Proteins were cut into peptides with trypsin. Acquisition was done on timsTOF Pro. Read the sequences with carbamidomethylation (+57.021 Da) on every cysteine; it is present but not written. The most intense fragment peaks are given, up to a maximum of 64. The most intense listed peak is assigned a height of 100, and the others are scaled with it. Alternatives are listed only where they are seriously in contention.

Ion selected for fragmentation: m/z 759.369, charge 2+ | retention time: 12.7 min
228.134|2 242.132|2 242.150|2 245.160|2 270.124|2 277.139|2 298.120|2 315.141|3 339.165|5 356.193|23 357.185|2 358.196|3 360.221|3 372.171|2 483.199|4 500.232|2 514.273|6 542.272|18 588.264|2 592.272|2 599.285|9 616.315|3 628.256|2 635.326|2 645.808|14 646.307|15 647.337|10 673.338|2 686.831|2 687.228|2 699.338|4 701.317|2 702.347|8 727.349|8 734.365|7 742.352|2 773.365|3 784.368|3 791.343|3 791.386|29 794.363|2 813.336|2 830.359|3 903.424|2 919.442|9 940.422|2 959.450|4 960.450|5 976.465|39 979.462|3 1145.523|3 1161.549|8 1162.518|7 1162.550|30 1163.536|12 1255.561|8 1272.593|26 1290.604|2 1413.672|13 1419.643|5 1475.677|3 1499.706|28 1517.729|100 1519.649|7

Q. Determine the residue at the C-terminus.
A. K, lysine.

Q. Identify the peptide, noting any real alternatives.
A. NLQWGQGSGTENVK
Match confidence: 0.99

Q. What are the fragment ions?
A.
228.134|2 [b2] 242.132|2 [n/a] 242.150|2 [internal LQ] 245.160|2 [n/a] 270.124|2 [n/a] 277.139|2 [n/a] 298.120|2 [n/a] 315.141|3 [n/a] 339.165|5 [b3-NH3] 356.193|23 [b3] 357.185|2 [n/a] 358.196|3 [n/a] 360.221|3 [y3] 372.171|2 [n/a] 483.199|4 [n/a] 500.232|2 [n/a] 514.273|6 [a4] 542.272|18 [b4] 588.264|2 [n/a] 592.272|2 [n/a] 599.285|9 [b5] 616.315|3 [n/a] 628.256|2 [n/a] 635.326|2 [n/a] 645.808|14 [y12²⁺] 646.307|15 [y12²⁺ iso1] 647.337|10 [y6] 673.338|2 [n/a] 686.831|2 [n/a] 687.228|2 [n/a] 699.338|4 [n/a] 701.317|2 [n/a] 702.347|8 [y13²⁺] 727.349|8 [b6] 734.365|7 [y7] 742.352|2 [n/a] 773.365|3 [y8-H2O] 784.368|3 [b7] 791.343|3 [n/a] 791.386|29 [y8] 794.363|2 [n/a] 813.336|2 [n/a] 830.359|3 [n/a] 903.424|2 [n/a] 919.442|9 [y9] 940.422|2 [n/a] 959.450|4 [y10-NH3] 960.450|5 [n/a] 976.465|39 [y10] 979.462|3 [n/a] 1145.523|3 [y11-NH3] 1161.549|8 [n/a] 1162.518|7 [n/a] 1162.550|30 [y11] 1163.536|12 [n/a] 1255.561|8 [n/a] 1272.593|26 [y12-H2O] 1290.604|2 [y12] 1413.672|13 [n/a] 1419.643|5 [n/a] 1475.677|3 [n/a] 1499.706|28 [n/a] 1517.729|100 [p] 1519.649|7 [n/a]

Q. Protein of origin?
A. Terpene cyclase/mutase family protein (Amuc_1123, B2UR64), residues 400 to 413.